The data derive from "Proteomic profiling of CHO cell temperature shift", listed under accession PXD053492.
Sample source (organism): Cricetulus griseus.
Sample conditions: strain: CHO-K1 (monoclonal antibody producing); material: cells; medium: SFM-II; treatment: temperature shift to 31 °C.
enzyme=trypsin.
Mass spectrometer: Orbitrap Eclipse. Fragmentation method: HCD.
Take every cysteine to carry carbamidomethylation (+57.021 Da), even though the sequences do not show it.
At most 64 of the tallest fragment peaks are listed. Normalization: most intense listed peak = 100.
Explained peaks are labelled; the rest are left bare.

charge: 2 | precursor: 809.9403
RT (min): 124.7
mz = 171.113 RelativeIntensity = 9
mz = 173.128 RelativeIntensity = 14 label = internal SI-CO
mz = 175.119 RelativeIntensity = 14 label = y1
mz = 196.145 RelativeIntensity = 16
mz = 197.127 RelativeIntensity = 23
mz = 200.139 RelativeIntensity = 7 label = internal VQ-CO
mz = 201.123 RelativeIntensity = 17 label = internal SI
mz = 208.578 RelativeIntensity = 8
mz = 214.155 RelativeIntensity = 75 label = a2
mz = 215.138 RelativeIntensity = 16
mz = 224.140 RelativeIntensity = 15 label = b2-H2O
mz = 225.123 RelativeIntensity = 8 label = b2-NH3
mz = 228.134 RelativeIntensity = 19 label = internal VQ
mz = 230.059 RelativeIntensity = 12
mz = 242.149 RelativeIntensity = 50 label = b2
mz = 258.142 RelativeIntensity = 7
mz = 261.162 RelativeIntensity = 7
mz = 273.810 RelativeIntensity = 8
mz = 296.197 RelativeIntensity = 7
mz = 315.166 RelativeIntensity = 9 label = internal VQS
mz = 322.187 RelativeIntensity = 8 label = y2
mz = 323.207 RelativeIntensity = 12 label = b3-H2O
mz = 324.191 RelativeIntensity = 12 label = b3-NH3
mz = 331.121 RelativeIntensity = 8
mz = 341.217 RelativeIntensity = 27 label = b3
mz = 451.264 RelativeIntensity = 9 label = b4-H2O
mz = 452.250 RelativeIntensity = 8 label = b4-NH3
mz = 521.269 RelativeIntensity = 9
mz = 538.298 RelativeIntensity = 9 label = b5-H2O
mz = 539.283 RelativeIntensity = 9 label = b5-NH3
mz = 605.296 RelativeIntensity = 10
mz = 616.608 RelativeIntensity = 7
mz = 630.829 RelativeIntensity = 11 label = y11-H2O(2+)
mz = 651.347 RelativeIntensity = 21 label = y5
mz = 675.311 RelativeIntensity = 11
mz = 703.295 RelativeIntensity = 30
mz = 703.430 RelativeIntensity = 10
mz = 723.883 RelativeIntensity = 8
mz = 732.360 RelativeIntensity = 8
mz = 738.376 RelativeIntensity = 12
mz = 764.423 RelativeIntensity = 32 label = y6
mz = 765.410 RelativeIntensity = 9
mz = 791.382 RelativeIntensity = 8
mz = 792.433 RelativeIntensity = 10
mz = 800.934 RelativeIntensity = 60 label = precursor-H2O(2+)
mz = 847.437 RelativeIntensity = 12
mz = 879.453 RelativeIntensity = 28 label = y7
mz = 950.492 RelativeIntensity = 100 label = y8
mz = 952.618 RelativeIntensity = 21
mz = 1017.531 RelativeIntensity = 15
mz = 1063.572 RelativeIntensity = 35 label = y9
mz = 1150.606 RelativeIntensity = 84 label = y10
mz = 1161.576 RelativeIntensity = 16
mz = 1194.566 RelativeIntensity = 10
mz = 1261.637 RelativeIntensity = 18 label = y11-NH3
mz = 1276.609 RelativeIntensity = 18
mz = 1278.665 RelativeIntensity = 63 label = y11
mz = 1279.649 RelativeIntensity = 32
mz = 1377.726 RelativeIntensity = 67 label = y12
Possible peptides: {"QIVQSIADLSEIFR": 0.99}
Mods: none; Calculated mass: 1617.8726 Da; Error: -4.1 ppm; Bond coverage: 10 of 13; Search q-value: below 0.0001; Taxon: Cricetulus griseus; Precursor neutral mass: 1617.866 Da; Order taken from the database: Q1-I2, S10-I12